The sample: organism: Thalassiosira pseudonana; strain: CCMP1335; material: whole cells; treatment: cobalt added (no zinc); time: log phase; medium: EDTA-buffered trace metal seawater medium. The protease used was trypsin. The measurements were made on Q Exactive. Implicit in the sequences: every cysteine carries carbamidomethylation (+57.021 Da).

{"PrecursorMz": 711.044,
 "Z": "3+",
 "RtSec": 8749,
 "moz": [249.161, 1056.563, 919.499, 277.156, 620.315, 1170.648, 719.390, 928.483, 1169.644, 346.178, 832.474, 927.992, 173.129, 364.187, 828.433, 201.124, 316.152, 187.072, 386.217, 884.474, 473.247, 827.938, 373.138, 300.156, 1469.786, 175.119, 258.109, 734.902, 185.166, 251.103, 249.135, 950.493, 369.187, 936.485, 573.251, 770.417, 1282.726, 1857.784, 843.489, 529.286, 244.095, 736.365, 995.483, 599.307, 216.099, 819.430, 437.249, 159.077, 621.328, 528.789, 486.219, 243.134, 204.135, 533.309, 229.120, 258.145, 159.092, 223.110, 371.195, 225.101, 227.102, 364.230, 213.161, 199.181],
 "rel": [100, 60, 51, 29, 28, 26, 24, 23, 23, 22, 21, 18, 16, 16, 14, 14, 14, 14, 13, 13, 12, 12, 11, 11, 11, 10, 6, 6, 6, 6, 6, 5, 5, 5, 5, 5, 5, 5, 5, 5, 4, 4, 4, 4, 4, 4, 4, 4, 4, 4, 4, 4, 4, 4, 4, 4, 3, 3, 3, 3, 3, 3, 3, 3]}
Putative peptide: LYSLDAGEIIHSLVFSPNR (99%)
Chemical formula: C97H151N25O29; Bond coverage: 15 of 18; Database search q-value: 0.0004; Measured neutral mass: 2130.110 Da; Order not fixed by the main ion series: L1-Y2, G7-E8, P17-N18
Peaks accounted for: 249.161 a2, 1056.563 y9, 919.499 y8, 277.156 b2, 620.315 y5, 1170.648 y10 isotope, 719.390 y6, 1169.644 y10, 346.178 b3-H2O, 832.474 y7, 927.992 y17^2+, 173.129 internal-SL-CO, 364.187 b3, 828.433 y15^2+ isotope, 201.124 internal-SL, 316.152 internal-SLD, 187.072 internal-DA, 386.217 y3, 884.474 y16^2+, 473.247 y4, 827.938 y15^2+, 373.138 internal-DAGE, 300.156 internal-LDA, 175.119 y1, 258.109 internal-AGE, 734.902 y13^2+, 185.166 internal-LV-CO, 251.103 internal-YS, 369.187 y3-NH3, 770.417 y14^2+, 1282.726 y11, 529.286 y9^2+ isotope, 244.095 internal-DAG, 819.430 y15-NH3^2+, 437.249 internal-HSLV, 159.077 internal-DA-CO, 528.789 y9^2+, 243.134 internal-EI, 229.120 internal-LD, 223.110 internal-YS-CO, 371.195 internal-AGEI, 225.101 internal-HS, 213.161 internal-LV